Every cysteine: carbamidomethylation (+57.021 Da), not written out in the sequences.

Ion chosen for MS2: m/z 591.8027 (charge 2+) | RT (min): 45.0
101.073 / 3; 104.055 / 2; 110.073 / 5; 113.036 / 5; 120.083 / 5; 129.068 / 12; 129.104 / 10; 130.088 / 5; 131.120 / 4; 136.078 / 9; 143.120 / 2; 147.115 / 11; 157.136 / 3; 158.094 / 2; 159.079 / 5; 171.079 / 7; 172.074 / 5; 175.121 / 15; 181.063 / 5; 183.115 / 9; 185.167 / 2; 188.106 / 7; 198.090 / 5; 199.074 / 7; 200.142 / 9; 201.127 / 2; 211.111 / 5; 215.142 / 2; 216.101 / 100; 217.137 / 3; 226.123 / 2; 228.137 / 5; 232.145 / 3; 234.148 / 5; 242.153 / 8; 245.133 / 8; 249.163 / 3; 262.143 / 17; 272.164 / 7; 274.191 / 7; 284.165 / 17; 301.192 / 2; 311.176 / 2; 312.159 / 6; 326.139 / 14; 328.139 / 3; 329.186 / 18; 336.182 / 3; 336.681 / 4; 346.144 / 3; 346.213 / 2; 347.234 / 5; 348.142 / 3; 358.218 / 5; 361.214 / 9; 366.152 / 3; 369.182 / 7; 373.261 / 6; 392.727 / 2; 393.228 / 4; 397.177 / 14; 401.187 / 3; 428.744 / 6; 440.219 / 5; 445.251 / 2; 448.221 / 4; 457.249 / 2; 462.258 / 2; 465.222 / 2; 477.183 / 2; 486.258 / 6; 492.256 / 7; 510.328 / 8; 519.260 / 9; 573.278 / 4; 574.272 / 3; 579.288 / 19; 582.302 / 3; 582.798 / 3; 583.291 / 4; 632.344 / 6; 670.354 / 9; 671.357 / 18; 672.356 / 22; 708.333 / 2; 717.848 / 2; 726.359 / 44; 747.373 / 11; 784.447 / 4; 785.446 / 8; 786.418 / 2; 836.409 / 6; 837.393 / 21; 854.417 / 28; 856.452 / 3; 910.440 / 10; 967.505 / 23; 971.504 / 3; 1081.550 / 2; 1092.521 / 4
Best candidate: TNIQFSMVDK, probability 99%
PTMs: none | Observed mass: 1181.591 Da | Order taken from the database: none
Peaks accounted for: b2+ = 216.101, y6+ = 726.359, y7+ = 854.417, y8+ = 967.505, y7-NH3+ = 837.393, y5+ = 579.288, b3+ = 329.186, y2+ = 262.143, y1+ = 147.115, y1-H2O+ = 129.104, y3+ = 361.214, internal-NI-CO = 200.142, internal-IQ = 242.153, b2-NH3+ = 199.074, a2+ = 188.106, y4+ = 492.256, b3-NH3+ = 312.159, y7-H2O+ = 836.409, internal-NI = 228.137, b4-NH3+ = 440.219, b2-H2O+ = 198.090, Imm-F = 120.083, y1-NH3+ = 130.088, parent-NH3++ = 583.291, internal-FSM-H2O = 348.142, Imm-Q = 101.073, parent-H2O++ = 582.798, internal-FSM = 366.152, a3+ = 301.192, b3-H2O+ = 311.176, Imm-M = 104.055, y9+ = 1081.550, b4+ = 457.249, internal-FSMV = 465.222

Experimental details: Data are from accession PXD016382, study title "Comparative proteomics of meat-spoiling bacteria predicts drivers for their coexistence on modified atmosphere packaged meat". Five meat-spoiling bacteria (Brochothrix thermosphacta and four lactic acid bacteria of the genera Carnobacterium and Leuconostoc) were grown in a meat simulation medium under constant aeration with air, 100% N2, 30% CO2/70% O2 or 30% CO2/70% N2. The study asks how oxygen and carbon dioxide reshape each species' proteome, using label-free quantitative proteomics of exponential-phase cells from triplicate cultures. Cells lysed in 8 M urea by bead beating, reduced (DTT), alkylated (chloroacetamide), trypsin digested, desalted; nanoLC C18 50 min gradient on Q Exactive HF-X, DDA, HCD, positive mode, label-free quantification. Sample conditions: material: bacterial cells; medium: meat simulation medium; time: exponential growth phase. Protease: trypsin. The fragmentation method was HCD, and the measurements were made on Q Exactive HF-X.